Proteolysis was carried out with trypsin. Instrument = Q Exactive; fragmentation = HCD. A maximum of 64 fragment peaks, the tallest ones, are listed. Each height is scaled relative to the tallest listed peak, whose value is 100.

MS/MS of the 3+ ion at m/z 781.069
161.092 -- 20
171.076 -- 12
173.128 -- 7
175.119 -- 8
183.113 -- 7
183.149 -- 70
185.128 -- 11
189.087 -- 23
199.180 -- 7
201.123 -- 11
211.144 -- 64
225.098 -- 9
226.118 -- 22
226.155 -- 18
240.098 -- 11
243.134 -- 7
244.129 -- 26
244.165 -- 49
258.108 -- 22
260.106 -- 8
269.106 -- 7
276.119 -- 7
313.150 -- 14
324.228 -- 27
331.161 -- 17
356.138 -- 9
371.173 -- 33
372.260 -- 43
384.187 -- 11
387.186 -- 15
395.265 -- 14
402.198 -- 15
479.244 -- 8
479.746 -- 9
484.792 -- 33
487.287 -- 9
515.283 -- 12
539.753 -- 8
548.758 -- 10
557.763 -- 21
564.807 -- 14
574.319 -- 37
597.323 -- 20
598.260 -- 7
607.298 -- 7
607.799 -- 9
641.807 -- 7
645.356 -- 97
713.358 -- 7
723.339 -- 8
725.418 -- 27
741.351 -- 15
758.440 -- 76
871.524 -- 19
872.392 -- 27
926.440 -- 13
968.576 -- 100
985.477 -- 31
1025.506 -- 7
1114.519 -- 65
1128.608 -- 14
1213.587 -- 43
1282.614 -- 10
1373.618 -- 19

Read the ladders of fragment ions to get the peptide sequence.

Taking the precursor at m/z 781.069 with its charge of 3+, we get a neutral mass of 2340.185 Da.

From the C-terminus, the y series, with water plus one proton (19.018) as its origin:
y2 244.165: +225.147 = a gap (could be K + P, in either order)
y3 372.260: +128.095 = K
y4 487.287: +115.027 = D
y5 574.319: +87.032 = S
y6 645.356: +71.037 = A
y7 758.440: +113.084 = L/I
y8 871.524: +113.084 = L/I
y9 968.576: +97.052 = P
y10 1128.608: +160.032 = C(+57.02)
Gap from the last y ion to MH+: 1212.58 = a stretch that the mass alone does not identify

b ions in order from the N-terminus, measured from a proton (1.007):
b2 189.087: +188.080 = a gap (could be G + M, or S + T, in either order)
b3 276.119: +87.032 = S
b? 741.351: +465.232 = a stretch that the mass alone does not identify
b? 872.392: +131.041 = M
b? 985.477: +113.085 = L/I
b? 1114.519: +129.042 = E
b? 1213.587: +99.068 = V
b? 1373.618: +160.031 = C(+57.02)

From these steps alone: [188.080 Da]S[465.232 Da]MLEVC[Carbamidomethyl]PLLASDK[225.147 Da]. L stands for leucine or isoleucine, which have the same mass.

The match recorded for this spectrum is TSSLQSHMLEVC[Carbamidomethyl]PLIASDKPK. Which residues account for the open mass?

188.080 = TS (calculated 188.080)
465.232 = LQSH (calculated 465.234)
225.147 = PK (calculated 225.148)
Calculated mass 2340.182 Da; observed 2340.185 Da.

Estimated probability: 99%
Annotation: a2 = 161.092, b2-H2O = 171.076, internal SL-CO = 173.128, internal SL-H2O = 183.113, internal PL-CO = 183.149, internal IA = 185.128, b2 = 189.087, internal SL = 201.123, internal PL = 211.144, internal SH = 225.098, y2-H2O = 226.155, internal LE = 243.134, internal DK = 244.129, y2 = 244.165, b3-H2O = 258.108, internal VC[Carbamidomethyl] = 260.106, internal HM = 269.106, b3 = 276.119, internal SDK-H2O = 313.150, internal PLI = 324.228, internal SDK = 331.161, internal SHM = 356.138, internal C[Carbamidomethyl]PL = 371.173, y3 = 372.260, internal IASD = 387.186, internal PLIA = 395.265, internal ASDK = 402.198, y9^2 = 484.792, y4 = 487.287, b10-H2O^2 = 548.758, b10^2 = 557.763, y10^2 = 564.807, y5 = 574.319, internal PLIASD = 597.323, b11^2 = 607.298, b11^2 13C = 607.799, y6 = 645.356, a7 = 713.358, b7-H2O = 723.339, b7 = 741.351, y7 = 758.440, y8 = 871.524, b8 = 872.392, y9 = 968.576, b9 = 985.477, b10 = 1114.519, y10 = 1128.608, b11 = 1213.587, b12 = 1373.618